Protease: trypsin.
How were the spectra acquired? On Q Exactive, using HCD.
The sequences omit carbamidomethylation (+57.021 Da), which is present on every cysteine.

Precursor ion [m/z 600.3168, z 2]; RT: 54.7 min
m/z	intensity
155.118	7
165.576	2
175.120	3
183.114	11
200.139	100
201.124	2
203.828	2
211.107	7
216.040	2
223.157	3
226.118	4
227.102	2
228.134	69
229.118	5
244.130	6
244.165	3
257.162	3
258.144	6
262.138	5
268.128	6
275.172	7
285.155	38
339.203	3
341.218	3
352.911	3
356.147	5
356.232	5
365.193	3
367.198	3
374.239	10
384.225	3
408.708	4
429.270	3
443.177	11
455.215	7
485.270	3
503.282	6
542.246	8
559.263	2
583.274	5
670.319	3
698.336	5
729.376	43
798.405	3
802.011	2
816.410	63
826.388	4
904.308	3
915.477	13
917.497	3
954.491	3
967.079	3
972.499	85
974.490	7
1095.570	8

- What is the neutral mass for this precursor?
  From (m/z − 1.00728) × 2 we get 1198.619 Da.

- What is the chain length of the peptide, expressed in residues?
  A total of 11 residues.

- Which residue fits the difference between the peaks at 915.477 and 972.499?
  The spacing of 57.022 matches glycine (G), whose residue mass is 57.021.

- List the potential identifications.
  NLGVSPEEVQK
Reliability: 0.99
Other contenders: none close

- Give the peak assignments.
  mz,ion
275.17,y2 +QK
374.24,y3 +V
503.28,y4 +E
729.38,y6 +PE
365.19,y6 2+
816.41,y7 +S
408.71,y7 2+
915.48,y8 +V
972.50,y9 +G
228.13,b2 +NL
285.16,b3 +G
384.23,b4 +V
826.39,b8
258.14,y2-NH3
356.23,y3-H2O
485.27,y4-H2O
798.41,y7-H2O
954.49,y9-H2O
211.11,b2-NH3
268.13,b3-NH3
367.20,b4-NH3
200.14,a2
257.16,a3
201.12,int(EV-CO)
226.12,int(GVS-H2O)
227.10,int(PE)
229.12,int(EV)
244.13,int(GVS)
356.15,int(PEE)
443.18,int(SPEE)
455.22,int(PEEV)
583.27,int(PEEVQ)